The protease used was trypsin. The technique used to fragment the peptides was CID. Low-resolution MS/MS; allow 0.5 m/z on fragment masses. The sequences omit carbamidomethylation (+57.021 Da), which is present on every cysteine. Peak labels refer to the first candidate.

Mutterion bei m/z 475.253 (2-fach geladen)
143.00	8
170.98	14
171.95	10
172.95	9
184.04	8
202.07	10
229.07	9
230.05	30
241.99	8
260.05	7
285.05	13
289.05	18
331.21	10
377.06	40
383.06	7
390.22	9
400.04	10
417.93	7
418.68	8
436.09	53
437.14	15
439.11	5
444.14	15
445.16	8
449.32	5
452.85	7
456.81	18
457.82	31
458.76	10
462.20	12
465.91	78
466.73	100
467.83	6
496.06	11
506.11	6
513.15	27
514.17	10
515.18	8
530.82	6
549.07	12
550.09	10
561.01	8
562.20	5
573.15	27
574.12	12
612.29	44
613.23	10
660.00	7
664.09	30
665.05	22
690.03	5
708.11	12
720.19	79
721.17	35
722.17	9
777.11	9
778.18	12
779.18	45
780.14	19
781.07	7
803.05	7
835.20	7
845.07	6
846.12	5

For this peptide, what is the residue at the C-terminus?
It is lysine (K).

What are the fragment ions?
260.05: y2 +LK; 331.21: y3 +A; 444.14: y4 +L; 573.15: y5 +E; 720.19: y6 +F; 835.20: y7 +D; 230.05: b2 +ND; 377.06: b3 +F; 506.11: b4 +E; 690.03: b6 +LA; 803.05: b7 +L; 241.99: y2-18; 202.07: a2; 465.91: precursor-18(2+); 574.12: y5+i; 721.17: y6+i

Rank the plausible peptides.
NDFELALK
Match probability: 99%

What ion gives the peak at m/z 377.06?
At m/z 377.06 the ion is b3, which denotes the first 3 residues (NDF), charge 1+.